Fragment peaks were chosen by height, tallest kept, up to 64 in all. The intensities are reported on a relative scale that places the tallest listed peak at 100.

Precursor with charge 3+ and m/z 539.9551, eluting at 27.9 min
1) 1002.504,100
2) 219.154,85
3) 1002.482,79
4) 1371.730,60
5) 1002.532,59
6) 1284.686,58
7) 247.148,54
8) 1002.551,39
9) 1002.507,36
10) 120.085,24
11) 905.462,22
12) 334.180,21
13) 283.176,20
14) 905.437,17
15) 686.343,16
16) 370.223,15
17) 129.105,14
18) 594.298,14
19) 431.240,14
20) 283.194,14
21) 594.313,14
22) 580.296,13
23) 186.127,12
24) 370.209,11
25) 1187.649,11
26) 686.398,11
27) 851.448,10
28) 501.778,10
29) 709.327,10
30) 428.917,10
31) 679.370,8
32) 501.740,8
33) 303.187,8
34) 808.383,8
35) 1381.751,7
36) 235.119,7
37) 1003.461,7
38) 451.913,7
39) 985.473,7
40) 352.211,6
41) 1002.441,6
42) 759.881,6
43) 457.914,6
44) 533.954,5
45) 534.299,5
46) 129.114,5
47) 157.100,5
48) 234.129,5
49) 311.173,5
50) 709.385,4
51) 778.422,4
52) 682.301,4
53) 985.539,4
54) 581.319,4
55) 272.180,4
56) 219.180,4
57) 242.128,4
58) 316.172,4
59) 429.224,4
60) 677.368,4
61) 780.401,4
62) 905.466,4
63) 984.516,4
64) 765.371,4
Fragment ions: 303.187 y3 +GAR; 594.298 y5 +YQ; 709.327 y6 +D; 808.383 y7 +V; 905.437 y8 +P; 1002.504 y9 +P; 501.740 y9++; 1284.686 y12 +PGK; 1371.730 y13 +S; 686.343 y13++; 457.914 y13+++; 759.881 y14++ +F; 247.148 b2 +VF; 334.180 b3 +S; 431.240 b4 +P; 1187.649 b11; 594.313 b11++; 984.516 y9-H2O; 985.473 y9-NH3; 677.368 y13-H2O++; 316.172 b3-H2O; 219.154 a2; 533.954 parent-H2O+++; 534.299 parent-NH3+++; 186.127 internal-GK; 283.176 internal-PGK; 370.209 internal-SPGK; 129.114 Imm-R
Interpretation: VFSPGKPPVDYQGAR, 0.99
PTMs: none; Elemental formula: C74H112N20O21; Monoisotopic mass: 1616.8311 Da; Error: +7.6 ppm; Bonds covered: 11 of 14; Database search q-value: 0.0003; Order not shown by the fragments: G5-K6, G13-R15

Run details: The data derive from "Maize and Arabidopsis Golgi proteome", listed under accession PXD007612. The study covers Arabidopsis thaliana and Zea mays. For digestion, trypsin was used. The measurements were made on TripleTOF 5600.